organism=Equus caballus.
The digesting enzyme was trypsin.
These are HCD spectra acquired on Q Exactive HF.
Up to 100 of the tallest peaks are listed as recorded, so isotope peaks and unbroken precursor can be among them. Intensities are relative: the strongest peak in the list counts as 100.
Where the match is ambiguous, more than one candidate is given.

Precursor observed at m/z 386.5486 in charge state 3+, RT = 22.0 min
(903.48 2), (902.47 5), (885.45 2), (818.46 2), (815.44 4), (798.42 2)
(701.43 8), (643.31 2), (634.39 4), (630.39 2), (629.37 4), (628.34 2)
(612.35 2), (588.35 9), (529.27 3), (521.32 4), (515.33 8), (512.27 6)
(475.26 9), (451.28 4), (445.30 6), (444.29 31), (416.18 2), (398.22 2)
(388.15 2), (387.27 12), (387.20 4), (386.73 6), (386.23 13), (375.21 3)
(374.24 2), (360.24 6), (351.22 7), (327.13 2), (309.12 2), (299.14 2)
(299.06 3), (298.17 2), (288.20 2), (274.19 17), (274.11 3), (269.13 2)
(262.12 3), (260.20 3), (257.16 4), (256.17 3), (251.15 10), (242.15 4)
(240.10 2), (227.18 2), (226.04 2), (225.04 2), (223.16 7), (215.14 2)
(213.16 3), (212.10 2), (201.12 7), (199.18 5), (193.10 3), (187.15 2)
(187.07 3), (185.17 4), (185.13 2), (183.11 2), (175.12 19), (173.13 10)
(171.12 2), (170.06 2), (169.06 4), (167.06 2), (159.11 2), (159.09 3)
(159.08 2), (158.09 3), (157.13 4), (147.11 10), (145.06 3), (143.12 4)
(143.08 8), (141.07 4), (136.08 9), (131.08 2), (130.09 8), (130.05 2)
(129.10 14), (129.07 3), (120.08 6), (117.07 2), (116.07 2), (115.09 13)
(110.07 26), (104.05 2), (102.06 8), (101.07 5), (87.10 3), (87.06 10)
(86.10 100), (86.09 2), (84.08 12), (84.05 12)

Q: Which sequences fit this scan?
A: AAISGENAGLVR
Confidence: 0.99

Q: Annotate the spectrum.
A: 84.05 = imm(E-18), 86.10 = imm(L/I), 87.06 = imm(N), 87.10 = imm(L/I) isotope, 101.07 = AG-28 internal, 102.06 = imm(E), 115.09 = a2, 117.07 = SG-28 internal, 129.07 = AG internal, 143.08 = b2, 143.12 = GL-28 internal, 145.06 = SG internal, 157.13 = AI-28 internal, 158.09 = y1-17, 159.08 = GE-28 internal, 169.06 = GE-18 internal, 171.12 = GL internal, 173.13 = IS-28 internal, 175.12 = y1, 183.11 = IS-18 internal, 185.13 = AI internal, 185.17 = LV-28 internal, 187.07 = GE internal, 201.12 = IS internal, 213.16 = LV internal, 242.15 = AGL internal, 256.17 = b3, 257.16 = y2-17, 274.11 = SGE internal, 274.19 = y2, 388.15 = SGEN internal, 444.29 = y4, 445.30 = y4 isotope, 515.33 = y5, 529.27 = b6, 612.35 = y6-17, 629.37 = y6, 643.31 = b7, 798.42 = y8-17, 815.44 = y8, 885.45 = y9-17, 902.47 = y9

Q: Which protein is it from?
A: Inter-alpha-trypsin inhibitor heavy chain H1 (ITIH1, A0A9L0S1S1), residues 125 to 136.